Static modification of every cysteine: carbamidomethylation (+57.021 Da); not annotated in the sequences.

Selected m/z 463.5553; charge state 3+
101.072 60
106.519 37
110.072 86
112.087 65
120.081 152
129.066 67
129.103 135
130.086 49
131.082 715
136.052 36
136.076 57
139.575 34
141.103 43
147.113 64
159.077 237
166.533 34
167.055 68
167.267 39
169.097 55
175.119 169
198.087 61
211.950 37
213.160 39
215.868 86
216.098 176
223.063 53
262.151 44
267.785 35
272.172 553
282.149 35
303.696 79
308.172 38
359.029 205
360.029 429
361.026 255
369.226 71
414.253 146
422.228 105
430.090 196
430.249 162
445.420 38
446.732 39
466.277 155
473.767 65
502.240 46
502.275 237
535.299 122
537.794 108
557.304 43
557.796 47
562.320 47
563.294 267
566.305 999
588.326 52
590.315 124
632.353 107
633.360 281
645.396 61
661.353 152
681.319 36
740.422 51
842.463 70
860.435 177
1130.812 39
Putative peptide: unknown

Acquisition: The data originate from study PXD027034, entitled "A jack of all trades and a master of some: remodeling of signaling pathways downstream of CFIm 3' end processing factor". Origin (species): Homo sapiens. Conditions of this sample: material: cultured cells (cell line). Run on Q Exactive HF.